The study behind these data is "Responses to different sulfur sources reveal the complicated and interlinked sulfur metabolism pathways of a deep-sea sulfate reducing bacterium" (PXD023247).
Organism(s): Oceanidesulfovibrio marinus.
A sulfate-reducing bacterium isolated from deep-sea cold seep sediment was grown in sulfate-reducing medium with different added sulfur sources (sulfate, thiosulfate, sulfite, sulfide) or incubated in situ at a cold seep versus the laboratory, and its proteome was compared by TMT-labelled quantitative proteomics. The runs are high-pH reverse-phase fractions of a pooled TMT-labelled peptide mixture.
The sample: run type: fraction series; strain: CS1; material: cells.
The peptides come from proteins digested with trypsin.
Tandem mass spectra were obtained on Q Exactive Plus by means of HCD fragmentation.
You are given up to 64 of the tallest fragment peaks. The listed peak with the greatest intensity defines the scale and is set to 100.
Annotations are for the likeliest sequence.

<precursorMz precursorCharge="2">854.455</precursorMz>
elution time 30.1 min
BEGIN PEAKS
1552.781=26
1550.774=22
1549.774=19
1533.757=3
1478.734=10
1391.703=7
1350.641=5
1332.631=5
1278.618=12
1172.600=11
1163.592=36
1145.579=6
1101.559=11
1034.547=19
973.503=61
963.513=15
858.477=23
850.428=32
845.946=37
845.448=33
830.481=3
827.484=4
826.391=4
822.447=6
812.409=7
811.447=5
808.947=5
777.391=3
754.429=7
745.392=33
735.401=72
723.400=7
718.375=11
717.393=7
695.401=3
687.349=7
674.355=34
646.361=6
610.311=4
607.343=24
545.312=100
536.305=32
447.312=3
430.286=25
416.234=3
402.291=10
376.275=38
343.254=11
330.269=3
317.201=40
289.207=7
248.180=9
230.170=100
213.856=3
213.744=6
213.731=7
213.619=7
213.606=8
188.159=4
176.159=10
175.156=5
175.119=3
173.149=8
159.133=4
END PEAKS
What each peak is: 376.275: y1 +K(+229.16) | 536.305: y2 +C(+57.02) | 607.343: y3 +A | 735.401: y4 +Q | 850.428: y5 +D | 963.513: y6 +I | 1034.547: y7 +A | 1163.592: y8 +E | 1278.618: y9 +D | 1391.703: y10 +I | 317.201: b1 +(+229.16)-S | 430.286: b2 +I | 545.312: b3 +D | 674.355: b4 +E | 745.392: b5 +A | 858.477: b6 +I | 973.503: b7 +D | 1101.559: b8 +Q | 1172.600: b9 +A | 1332.631: b10 +C(+57.02) | 717.393: y4-H2O | 718.375: y4-NH3 | 1145.579: y8-H2O | 687.349: y10-H2O²⁺ | 289.207: a1 | 402.291: a2 | 646.361: a4 | 830.481: a6 | 845.448: prec-H2O²⁺ | 845.946: prec-NH3²⁺ | 230.170: whole tag
First choice: (+229.16)-SIDEAIDQAC(+57.02)K(+229.16) - 0.99
Chemical formula: C66[13C]8H124N16[15N]2O25S
Calculated mass: 1706.8915 Da
Intensity explained: 78%
Bond coverage: 10 of 10
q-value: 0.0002
Source protein: RNA-binding protein KhpB (khpB, A0A6P1ZNG0)
Position in protein: 12-22
Taxon: Oceanidesulfovibrio marinus
Measured neutral mass: 1706.895 Da
Residues the ladder does not order: none